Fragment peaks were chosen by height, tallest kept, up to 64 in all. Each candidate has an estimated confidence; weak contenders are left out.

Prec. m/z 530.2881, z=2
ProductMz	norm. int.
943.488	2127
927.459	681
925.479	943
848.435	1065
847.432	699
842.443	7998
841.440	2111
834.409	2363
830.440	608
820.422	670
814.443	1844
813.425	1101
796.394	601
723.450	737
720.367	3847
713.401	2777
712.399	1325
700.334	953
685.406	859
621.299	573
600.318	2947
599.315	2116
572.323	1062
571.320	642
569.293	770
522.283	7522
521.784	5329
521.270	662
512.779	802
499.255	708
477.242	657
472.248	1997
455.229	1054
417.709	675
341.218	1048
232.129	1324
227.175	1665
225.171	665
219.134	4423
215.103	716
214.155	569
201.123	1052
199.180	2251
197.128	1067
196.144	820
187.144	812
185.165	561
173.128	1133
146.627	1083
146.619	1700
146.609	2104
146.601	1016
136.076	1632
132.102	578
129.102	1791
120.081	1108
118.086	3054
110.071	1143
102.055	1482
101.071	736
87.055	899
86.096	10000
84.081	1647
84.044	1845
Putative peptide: RLEAELETV [0.85]; or IINGQVSETV [0.05]
Chemical formula: C45H78N12O17
Theoretical neutral mass: 1058.5608 Da
Precursor error: +0.8 ppm
Share of listed intensity explained: 25%
Cleavages seen: 4 of 8
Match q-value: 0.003
Protein match: CAP-Gly domain-containing linker protein 2 (CLIP2, Q9UDT6)
Taxon: Homo sapiens
Precursor neutral mass: 1058.562 Da
Fragment assignments (first sequence): 86.10 imm L/I, 219.13 y2, 118.09 y1, 599.32 b5, 841.44 b7, 84.04 imm E-H2O, 102.06 imm E, 712.40 b6, 201.12 y2-H2O, 571.32 a5

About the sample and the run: The biological source of the sample is Homo sapiens. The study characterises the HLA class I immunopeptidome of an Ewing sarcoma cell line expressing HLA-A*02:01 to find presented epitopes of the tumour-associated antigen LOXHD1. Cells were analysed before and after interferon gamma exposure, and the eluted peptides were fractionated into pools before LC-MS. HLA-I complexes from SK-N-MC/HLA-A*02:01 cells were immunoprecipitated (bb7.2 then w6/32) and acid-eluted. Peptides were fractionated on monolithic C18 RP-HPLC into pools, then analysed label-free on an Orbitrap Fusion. Measurement was carried out with no protease digestion. Instrument: Orbitrap Fusion; fragmentation: HCD.